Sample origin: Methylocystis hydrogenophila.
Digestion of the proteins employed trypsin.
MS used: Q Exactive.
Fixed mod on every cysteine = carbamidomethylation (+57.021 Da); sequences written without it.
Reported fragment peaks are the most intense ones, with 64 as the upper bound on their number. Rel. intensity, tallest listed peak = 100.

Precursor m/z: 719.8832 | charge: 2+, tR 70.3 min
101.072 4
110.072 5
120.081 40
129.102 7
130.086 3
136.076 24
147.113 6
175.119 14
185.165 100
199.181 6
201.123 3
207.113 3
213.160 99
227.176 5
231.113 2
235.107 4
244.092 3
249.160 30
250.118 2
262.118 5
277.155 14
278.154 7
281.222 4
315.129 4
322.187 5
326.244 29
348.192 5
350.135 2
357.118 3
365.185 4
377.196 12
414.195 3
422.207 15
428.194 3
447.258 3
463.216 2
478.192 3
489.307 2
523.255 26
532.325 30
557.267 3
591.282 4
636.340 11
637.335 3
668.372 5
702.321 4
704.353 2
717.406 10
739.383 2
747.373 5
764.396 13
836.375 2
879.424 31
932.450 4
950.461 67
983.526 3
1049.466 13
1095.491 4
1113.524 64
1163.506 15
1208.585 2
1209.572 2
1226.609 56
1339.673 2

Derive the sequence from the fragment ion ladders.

From precursor m/z 719.8832 and charge 2+, the neutral mass comes to 1437.752 Da.

y ladder (C-terminus first), start = water + proton (19.018):
y1 147.113: +128.095 = K
y2 278.154: +131.041 = M
y3 365.185: +87.031 = S
y4 422.207: +57.022 = G
y5 523.255: +101.048 = T
y6 636.340: +113.085 = L/I
y7 764.396: +128.056 = Q
y8 879.424: +115.028 = D
y9 950.461: +71.037 = A
y10 1113.524: +163.063 = Y
y11 1226.609: +113.085 = L/I
Subtracting the last y ion from MH+: 212.15 = a gap that fits L/I + V (order open)

Starting from a proton (1.007), the b series reads from the N-terminus:
b2 213.160: +212.153 = a gap that fits L/I + V (order open)
b3 326.244: +113.084 = L/I
b4 489.307: +163.063 = Y

These steps get as far as [212.153]LYADQLTGSMK, leaving the gaps open. L stands for leucine or isoleucine, which have the same mass.

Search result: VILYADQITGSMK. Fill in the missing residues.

The gap of 212.153 is VI, calculated 212.152.
Peptide mass: 1437.754 Da (calculated).

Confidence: confident
Annotated peaks: 147.11 y1 | 278.15 y2 | 365.19 y3 | 422.21 y4 | 523.26 y5 | 636.34 y6 | 764.40 y7 | 879.42 y8 | 950.46 y9 | 1113.52 y10 | 557.27 y10 2+ | 1226.61 y11 | 213.16 b2 | 326.24 b3 | 489.31 b4 | 129.10 y1-H2O | 130.09 y1-NH3 | 747.37 y7-NH3 | 932.45 y9-H2O | 1209.57 y11-NH3 | 185.17 a2 | 199.18 IL-CO internal | 207.11 YA-CO internal | 227.18 IL internal | 235.11 YA internal | 244.09 DQ internal | 249.16 LY-CO internal | 277.16 LY internal | 315.13 ADQ internal | 348.19 LYA internal | 350.14 YAD internal | 463.22 LYAD internal | 478.19 YADQ internal | 101.07 Imm-Q | 136.08 Imm-Y